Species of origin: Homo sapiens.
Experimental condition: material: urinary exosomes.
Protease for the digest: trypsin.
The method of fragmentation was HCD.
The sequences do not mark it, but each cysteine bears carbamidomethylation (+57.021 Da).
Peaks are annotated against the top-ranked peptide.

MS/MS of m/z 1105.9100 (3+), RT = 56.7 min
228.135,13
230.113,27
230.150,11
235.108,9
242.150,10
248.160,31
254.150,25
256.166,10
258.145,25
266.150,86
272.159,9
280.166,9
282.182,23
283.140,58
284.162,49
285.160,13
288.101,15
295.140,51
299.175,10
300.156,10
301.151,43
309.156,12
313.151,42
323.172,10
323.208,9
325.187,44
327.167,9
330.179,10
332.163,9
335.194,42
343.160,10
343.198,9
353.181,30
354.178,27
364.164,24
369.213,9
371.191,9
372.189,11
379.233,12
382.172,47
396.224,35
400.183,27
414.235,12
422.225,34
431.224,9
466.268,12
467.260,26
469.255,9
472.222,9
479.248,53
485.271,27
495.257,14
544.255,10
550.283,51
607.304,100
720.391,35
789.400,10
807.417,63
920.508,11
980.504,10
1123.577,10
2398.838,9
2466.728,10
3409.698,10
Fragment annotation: 248.160 is y2 +TK; 335.194 is y3 +S; 422.225 is y4 +S; 479.248 is y5 +G; 550.283 is y6 +A; 607.304 is y7 +G; 720.391 is y8 +L; 807.417 is y9 +S; 920.508 is y10 +L; 256.166 is b3 +ALA; 343.198 is b4 +S; 414.235 is b5 +A; 485.271 is b6 +A; 230.150 is y2-H2O; 789.400 is y9-H2O; 325.187 is b4-H2O; 396.224 is b5-H2O; 467.260 is b6-H2O; 980.504 is b11-NH3; 230.113 is internal ASA; 235.108 is internal FS; 242.150 is internal LGA; 254.150 is internal LAS-H2O; 258.145 is internal SLG; 266.150 is internal SPV-H2O; 272.159 is internal LAS; 284.162 is internal SPV; 295.140 is internal PSQ-H2O; 301.151 is internal ASAA; 313.151 is internal PSQ; 327.167 is internal SAAP; 332.163 is internal FSP; 371.191 is internal SPVS; 400.183 is internal PSQS; 495.257 is internal SIFF
Candidate peptides:
- ALASAAPSQSIFFSPVSISMSLAMLSLGAGSSTK selected as M+1 (probable, 85%)
Cleavages seen: 13 of 33
Protein: Plasma serine protease inhibitor (SERPINA5, P05154)
Protein's organism: Homo sapiens
Observed mass: 3314.708 Da (M+1 peak)